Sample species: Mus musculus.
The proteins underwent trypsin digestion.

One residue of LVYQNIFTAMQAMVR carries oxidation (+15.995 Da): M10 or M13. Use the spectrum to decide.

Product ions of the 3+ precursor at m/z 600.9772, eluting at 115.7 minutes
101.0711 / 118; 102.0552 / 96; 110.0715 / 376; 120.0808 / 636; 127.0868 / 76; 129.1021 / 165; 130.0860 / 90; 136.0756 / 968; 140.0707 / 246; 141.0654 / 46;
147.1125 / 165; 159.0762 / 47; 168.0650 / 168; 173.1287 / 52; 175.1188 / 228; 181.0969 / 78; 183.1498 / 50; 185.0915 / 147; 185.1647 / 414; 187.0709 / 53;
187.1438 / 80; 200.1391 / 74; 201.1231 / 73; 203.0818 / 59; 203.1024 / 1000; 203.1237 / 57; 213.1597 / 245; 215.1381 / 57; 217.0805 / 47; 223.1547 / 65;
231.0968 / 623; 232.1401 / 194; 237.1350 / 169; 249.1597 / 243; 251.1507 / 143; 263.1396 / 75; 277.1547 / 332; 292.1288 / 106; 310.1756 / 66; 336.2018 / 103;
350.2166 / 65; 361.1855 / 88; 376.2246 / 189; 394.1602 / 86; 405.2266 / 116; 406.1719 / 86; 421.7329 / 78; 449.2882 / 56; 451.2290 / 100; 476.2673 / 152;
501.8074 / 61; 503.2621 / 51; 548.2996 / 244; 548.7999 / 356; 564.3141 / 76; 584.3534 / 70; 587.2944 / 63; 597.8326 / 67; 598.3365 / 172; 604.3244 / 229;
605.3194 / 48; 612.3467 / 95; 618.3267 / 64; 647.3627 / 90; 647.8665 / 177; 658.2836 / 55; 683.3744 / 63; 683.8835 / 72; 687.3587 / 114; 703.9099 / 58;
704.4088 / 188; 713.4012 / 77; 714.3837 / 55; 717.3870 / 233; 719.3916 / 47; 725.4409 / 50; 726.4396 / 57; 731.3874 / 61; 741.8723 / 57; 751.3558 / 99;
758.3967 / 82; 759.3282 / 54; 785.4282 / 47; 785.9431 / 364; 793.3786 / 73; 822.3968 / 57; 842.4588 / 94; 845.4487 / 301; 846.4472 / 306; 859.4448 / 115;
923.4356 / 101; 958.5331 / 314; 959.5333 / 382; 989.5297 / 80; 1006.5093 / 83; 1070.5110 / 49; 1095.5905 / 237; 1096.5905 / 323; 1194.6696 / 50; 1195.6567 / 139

The site that agrees with y3 at 405.2266, y4 at 476.2673 and y5 at 604.3244 is M10 and not M13. M10 is the site: LVYQNIFTAM[+15.9949]QAMVR.

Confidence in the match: 99%
Peak assignments: immonium Q = 101.07, immonium F = 120.08, immonium Y = 136.08, y1 = 175.12, a2 = 185.16, b2 = 213.16, b3 = 376.22, y3 = 405.23, internal YQN = 406.17, y4 = 476.27, internal QNIF = 503.26, y5-17 = 587.29, y5 = 604.32, b5 = 618.33, y6-64 = 687.36, b6-18 = 713.40, b6-17 = 714.38, y6 = 751.36, y7-64 = 758.40, y7 = 822.40, y8-64 = 859.44, y8 = 923.44, y9-64 = 1006.51, y9 = 1070.51
Probable second peptide in the scan: TEYLVVHLQGSLVEGR (3+, m/z 600.66): b2 = 231.10, y2 = 232.14, y3 = 361.19, b3 = 394.16, y7 = 717.39, y8 = 845.45, y9 = 958.53, y10 = 1095.59